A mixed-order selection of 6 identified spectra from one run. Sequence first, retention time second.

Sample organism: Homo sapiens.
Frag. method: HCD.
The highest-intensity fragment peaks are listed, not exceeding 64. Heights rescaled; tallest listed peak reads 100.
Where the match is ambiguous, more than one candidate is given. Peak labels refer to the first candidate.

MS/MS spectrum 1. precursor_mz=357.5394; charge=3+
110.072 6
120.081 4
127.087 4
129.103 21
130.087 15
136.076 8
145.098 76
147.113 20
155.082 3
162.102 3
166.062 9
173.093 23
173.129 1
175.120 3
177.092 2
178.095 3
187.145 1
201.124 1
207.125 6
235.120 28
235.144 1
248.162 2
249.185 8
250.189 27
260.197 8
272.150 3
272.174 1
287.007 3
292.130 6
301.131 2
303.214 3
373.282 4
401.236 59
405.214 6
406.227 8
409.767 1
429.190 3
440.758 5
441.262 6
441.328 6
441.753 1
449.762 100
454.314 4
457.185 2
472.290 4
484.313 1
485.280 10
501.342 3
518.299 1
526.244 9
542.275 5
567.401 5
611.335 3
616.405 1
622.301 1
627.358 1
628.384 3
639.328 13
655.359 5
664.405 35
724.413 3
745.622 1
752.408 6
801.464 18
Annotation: Imm-H at 110.072 | y1-H2O at 129.103 | y1-NH3 at 130.087 | Imm-Y at 136.076 | a2 at 145.098 | y1 at 147.113 | b2-H2O at 155.082 | b2 at 173.093 | y3^2+ at 187.145 | internal-PH-CO at 207.125 | internal-PH at 235.120 | y2 at 260.197 | internal-YQ at 292.130 | internal-HY at 301.131 | y3 at 373.282 | y6^2+ at 401.236 | internal-YQL at 405.214 | internal-HYQ at 429.190 | y7^2+ at 449.762 | y4-NH3 at 484.313 | y8^2+ at 485.280 | y4 at 501.342 | internal-YQLL at 518.299 | internal-PHYQ at 526.244 | internal-HYQL at 542.275 | internal-PHYQL at 639.328 | y5 at 664.405 | internal-PHYQLL at 752.408 | y6 at 801.464
Sequence: TAPHYQLLK 0.99
tR = 28.8 min

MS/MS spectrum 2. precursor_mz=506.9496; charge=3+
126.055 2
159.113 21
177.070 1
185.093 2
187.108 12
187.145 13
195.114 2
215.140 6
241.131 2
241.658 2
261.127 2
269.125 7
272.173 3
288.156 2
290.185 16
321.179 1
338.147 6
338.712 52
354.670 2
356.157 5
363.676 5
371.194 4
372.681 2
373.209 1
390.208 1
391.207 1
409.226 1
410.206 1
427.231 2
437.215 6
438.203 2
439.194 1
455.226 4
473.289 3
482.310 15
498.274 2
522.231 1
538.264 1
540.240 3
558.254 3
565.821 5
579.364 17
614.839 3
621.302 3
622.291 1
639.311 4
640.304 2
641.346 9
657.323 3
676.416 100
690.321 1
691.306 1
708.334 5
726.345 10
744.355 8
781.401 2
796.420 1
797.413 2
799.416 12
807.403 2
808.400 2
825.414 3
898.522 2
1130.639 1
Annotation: a2 at 159.113 | b2 at 187.108 | internal-PP at 195.114 | y4^2+ at 241.658 | internal-PGN at 269.125 | y2 at 272.173 | b3 at 288.156 | y5^2+ at 290.185 | y6^2+ at 338.712 | internal-PGNS at 356.157 | b4-H2O at 371.194 | internal-PGNSV at 455.226 | y4 at 482.310 | y11^2+ at 565.821 | y5 at 579.364 | b7-H2O at 639.311 | b7 at 657.323 | y6 at 676.416 | b8-H2O at 726.345 | b8 at 744.355 | b9-H2O at 825.414 | y11 at 1130.639
Sequence: SVTTPGNSVPPPLPR 0.99
tR = 35.7 min

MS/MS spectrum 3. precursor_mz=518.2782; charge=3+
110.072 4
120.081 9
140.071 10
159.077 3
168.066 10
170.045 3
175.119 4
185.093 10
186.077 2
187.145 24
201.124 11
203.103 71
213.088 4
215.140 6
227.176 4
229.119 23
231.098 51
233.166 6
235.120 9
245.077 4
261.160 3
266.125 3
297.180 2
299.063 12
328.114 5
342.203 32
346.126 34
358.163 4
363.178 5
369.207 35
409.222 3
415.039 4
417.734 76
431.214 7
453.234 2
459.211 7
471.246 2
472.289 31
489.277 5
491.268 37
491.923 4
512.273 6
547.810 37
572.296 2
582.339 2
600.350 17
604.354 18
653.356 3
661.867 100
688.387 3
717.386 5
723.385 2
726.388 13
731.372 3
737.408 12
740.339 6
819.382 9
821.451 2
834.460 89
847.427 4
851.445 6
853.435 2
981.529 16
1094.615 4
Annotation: Imm-H at 110.072 | Imm-F at 120.081 | y1 at 175.119 | internal-LS at 201.124 | a2 at 203.103 | b2-H2O at 213.088 | internal-IL at 227.176 | internal-DI at 229.119 | b2 at 231.098 | internal-LF-CO at 233.166 | internal-PH at 235.120 | internal-ED at 245.077 | internal-LF at 261.160 | internal-HQ at 266.125 | b3-H2O at 328.114 | internal-DIL at 342.203 | b3 at 346.126 | internal-EDI at 358.163 | internal-PHQ at 363.178 | y6^2+ at 369.207 | y7-NH3^2+ at 409.222 | y7^2+ at 417.734 | a4 at 431.214 | b4 at 459.211 | internal-EDIL at 471.246 | y4 at 472.289 | y8^2+ at 491.268 | precursor-H2O^3+ at 512.273 | y9^2+ at 547.810 | b5 at 572.296 | y5-H2O at 582.339 | y5 at 600.350 | y10^2+ at 604.354 | y11-NH3^2+ at 653.356 | y11^2+ at 661.867 | y12-H2O^2+ at 717.386 | y12^2+ at 726.388 | y6 at 737.408 | y7 at 834.460 | y8 at 981.529 | y9 at 1094.615
Sequence: TEDILFPHQPLSR 0.99
tR = 41.7 min

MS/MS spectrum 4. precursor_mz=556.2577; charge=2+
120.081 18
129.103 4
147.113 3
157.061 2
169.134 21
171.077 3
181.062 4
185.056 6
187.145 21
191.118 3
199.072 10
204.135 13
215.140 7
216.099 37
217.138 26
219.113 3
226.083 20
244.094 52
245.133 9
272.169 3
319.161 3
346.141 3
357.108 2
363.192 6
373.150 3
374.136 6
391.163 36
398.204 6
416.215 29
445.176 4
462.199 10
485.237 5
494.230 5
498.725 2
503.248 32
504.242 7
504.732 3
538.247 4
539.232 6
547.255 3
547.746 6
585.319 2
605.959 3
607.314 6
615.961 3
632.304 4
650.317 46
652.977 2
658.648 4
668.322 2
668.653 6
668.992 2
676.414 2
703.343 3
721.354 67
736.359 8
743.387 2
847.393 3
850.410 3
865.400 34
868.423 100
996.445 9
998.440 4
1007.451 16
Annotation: Imm-F at 120.081 | y1-H2O at 129.103 | y1 at 147.113 | internal-FA-CO at 191.118 | y2 at 204.135 | a2 at 216.099 | internal-FA at 219.113 | b2-H2O at 226.083 | b2 at 244.094 | y3 at 319.161 | b3-H2O at 373.150 | b3-NH3 at 374.136 | b3 at 391.163 | y4-H2O at 398.204 | y4 at 416.215 | b4-NH3 at 445.176 | b4 at 462.199 | y5-H2O at 485.237 | y5 at 503.248 | precursor-H2O^2+ at 547.255 | precursor-NH3^2+ at 547.746 | y6-H2O at 632.304 | y6 at 650.317 | y7-H2O at 703.343 | y7 at 721.354 | y8-H2O at 850.410 | y8 at 868.423
Sequence: NEFAFSPDGK 0.99
tR = 35.6 min

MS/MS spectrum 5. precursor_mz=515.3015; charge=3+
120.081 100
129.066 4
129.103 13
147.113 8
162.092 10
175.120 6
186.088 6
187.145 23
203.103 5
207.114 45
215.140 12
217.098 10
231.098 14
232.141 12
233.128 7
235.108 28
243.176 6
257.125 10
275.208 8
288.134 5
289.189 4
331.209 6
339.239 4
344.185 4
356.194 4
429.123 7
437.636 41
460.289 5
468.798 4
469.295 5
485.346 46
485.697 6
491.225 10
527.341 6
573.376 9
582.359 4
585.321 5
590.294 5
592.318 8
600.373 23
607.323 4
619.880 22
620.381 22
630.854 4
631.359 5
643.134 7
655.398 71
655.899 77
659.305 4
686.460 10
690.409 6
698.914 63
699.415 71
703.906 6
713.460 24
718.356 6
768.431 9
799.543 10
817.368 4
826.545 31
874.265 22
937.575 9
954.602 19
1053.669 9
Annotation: Imm-F at 120.081 | internal-AG at 129.066 | y1-H2O at 129.103 | y1 at 147.113 | internal-GQ at 186.088 | a2 at 207.114 | b2-H2O at 217.098 | b2 at 235.108 | y4^2+ at 243.176 | internal-AGQ at 257.125 | y2 at 275.208 | b3-H2O at 288.134 | internal-PIK at 339.239 | internal-QVQ at 356.194 | y8-H2O^2+ at 468.798 | y8-NH3^2+ at 469.295 | y4 at 485.346 | b5 at 491.225 | y9^2+ at 527.341 | y5-H2O at 582.359 | b6 at 590.294 | y5 at 600.373 | y11^2+ at 619.880 | y11^2+ 13C at 620.381 | y12^2+ at 655.398 | y12^2+ 13C at 655.899 | y13-NH3^2+ at 690.409 | y13^2+ at 698.914 | y13^2+ 13C at 699.415 | y6 at 713.460 | b7 at 718.356 | y7 at 826.545 | y8-NH3 at 937.575 | y8 at 954.602 | y9 at 1053.669
Sequence: FSAGQVQLIDPIKK 0.99
tR = 43.4 min

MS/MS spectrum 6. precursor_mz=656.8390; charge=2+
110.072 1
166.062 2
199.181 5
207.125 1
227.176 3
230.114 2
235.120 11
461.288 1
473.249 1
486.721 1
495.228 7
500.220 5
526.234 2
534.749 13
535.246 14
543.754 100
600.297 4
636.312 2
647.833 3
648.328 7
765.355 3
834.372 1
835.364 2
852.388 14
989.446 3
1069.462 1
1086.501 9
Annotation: Imm-H at 110.072 | a2 at 199.181 | internal-PH-CO at 207.125 | b2 at 227.176 | y2 at 230.114 | internal-PH at 235.120 | b4 at 461.288 | y4 at 473.249 | y8^2+ at 495.228 | y9-H2O^2+ at 534.749 | y9-NH3^2+ at 535.246 | y9^2+ at 543.754 | y10^2+ at 600.297 | y5 at 636.312 | precursor-H2O^2+ at 647.833 | precursor-NH3^2+ at 648.328 | y6 at 765.355 | y7-H2O at 834.372 | y7-NH3 at 835.364 | y7 at 852.388 | y8 at 989.446 | y9 at 1086.501
Sequence: LLPHSEYSRPN 0.99
tR = 22.6 min